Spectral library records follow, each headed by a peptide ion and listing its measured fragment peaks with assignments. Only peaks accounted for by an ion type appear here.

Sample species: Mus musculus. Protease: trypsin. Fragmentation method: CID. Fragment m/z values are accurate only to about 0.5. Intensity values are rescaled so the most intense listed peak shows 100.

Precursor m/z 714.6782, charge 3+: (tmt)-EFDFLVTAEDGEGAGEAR
246.17 ... 34 [y2]
375.22 ... 21 [y3]
432.23 ... 89 [y4]
433.24 ... 16 [y4 isotope]
503.22 ... 33 [y5]
560.17 ... 64 [y6]
561.32 ... 13 [y6 isotope]
581.70 ... 12 [y12^2]
603.26 ... 10 [b3-H2O]
641.44 ... 52 [b9^2]
708.85 ... 54 [parent-H2O^3]
746.26 ... 23 [y8]
792.07 ... 56 [b12^2]
820.53 ... 62 [b13^2]
847.05 ... 22 [b14-H2O^2]
855.95 ... 100 [b14^2]
861.37 ... 25 [y9]
862.27 ... 11 [y9 isotope]
884.78 ... 41 [b15^2]
949.08 ... 37 [b16^2]
980.36 ... 65 [b6]
981.45 ... 43 [b6 isotope]
984.76 ... 34 [b17^2]
1152.45 ... 12 [b8]
Certainty: 99%

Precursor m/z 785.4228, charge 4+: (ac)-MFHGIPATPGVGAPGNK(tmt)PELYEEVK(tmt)
376.20 ... 10 [y1]
475.26 ... 8 [y2]
576.13 ... 12 [b11^2]
604.63 ... 22 [b12^2]
621.22 ... 78 [y12^3]
628.09 ... 27 [b5]
635.65 ... 16 [b17^3]
640.24 ... 40 [b13^2]
663.88 ... 9 [y14^3]
733.24 ... 2 [y4]
748.42 ... 39 [b20^3 or y17^3]
796.14 ... 3 [b7]
853.97 ... 5 [y10^2]
897.23 ... 13 [b8]
898.26 ... 10 [b8 isotope]
930.97 ... 100 [y12^2]
952.83 ... 10 [b17^2]
995.46 ... 28 [y14^2]
1051.37 ... 3 [b10]
1235.43 ... 2 [y8]
1278.44 ... 9 [b13]
Certainty: 99%

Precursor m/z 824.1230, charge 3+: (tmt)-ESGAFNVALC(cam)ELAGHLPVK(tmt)
376.26 ... 10 [y1]
475.35 ... 3 [y2]
503.16 ... 7 [b3]
532.40 ... 2 [y8^2]
559.99 ... 9 [b9^2]
572.29 ... 82 [y3]
573.46 ... 27 [y3 isotope]
676.95 ... 5 [y10^2]
685.37 ... 19 [y4]
686.35 ... 8 [y4 isotope]
733.57 ... 3 [y11^2]
769.01 ... 2 [y12^2]
879.68 ... 41 [y6]
893.76 ... 64 [b15^2]
934.32 ... 7 [b7]
949.05 ... 2 [y15^2]
950.32 ... 100 [y7 or b16^2]
1005.26 ... 5 [b8]
1048.41 ... 8 [b18^2]
1118.39 ... 6 [b9]
1119.36 ... 5 [b9 isotope]
Certainty: 99%

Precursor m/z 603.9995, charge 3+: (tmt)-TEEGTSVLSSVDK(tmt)
376.20 ... 9 [y1]
377.06 ... 1 [y1 isotope]
458.23 ... 4 [b7-H2O^2]
467.20 ... 4 [b7^2]
491.16 ... 54 [y2]
492.25 ... 11 [y2 isotope]
523.75 ... 16 [b8^2]
567.22 ... 10 [b9^2]
582.71 ... 5 [y9^2]
590.18 ... 10 [y3]
591.06 ... 1 [y3 isotope]
651.28 ... 100 [b11-H2O^2]
660.32 ... 33 [b11^2]
717.68 ... 3 [b12^2]
764.13 ... 3 [y5]
933.25 ... 2 [b7]
Certainty: 99%